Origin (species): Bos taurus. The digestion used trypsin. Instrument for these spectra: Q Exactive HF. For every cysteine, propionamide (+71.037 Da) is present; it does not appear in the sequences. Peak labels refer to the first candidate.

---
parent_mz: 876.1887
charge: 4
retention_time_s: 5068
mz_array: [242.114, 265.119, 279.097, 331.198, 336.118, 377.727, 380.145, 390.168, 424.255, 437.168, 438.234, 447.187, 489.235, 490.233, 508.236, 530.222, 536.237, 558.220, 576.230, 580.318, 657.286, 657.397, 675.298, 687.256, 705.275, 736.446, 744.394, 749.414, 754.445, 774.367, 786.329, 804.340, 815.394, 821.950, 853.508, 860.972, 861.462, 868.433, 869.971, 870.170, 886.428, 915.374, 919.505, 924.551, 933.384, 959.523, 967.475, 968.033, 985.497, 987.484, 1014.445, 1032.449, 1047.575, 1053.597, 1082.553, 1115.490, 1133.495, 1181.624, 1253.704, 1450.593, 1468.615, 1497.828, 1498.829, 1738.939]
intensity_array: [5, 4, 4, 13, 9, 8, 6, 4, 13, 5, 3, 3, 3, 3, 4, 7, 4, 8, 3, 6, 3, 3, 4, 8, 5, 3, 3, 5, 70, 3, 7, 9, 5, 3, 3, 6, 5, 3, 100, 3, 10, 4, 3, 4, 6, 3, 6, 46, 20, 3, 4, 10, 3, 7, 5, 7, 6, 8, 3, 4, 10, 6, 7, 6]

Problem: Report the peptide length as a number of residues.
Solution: 33 residues long.

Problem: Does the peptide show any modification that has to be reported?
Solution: None to report.

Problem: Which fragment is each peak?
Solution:
y17++	869.971
y7	754.445
y19++	968.033
y3	331.198
int. PPTK	424.255
b13	1468.615
b9	1032.449
int. YDG	336.118
b7	804.340
b5-H2O	558.220
b6-H2O	687.256
y7++	377.727
y14 M+1	1498.829
b7-H2O	786.329
b10-H2O	1115.490
y10	1053.597
y17-H2O++	860.972
b8	933.384
y14	1497.828
y17+++	580.318
int. TYD	380.145
b10	1133.495
y17	1738.939
int. PGS	242.114
y14++	749.414
b6	705.275
y17-NH3++	861.462
int. TYDG	437.168
b13-H2O	1450.593
int. TY	265.119
int. PYE	390.168
y9	924.551
int. YD	279.097
b9-H2O	1014.445
b8-H2O	915.374
y19-NH3++	959.523
y8	853.508
b5	576.230
int. PVPGS	438.234
int. PYEV	489.235
int. EGPY	447.187
y18++	919.505
y6	657.397
y12	1253.704

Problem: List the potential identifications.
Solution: EEGPYEVEVTYDGVPVPGSPFSLEAVPPTKPSK
Probability: 0.99

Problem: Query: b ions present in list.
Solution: b5, b6, b7, b8, b9, b10 and b13.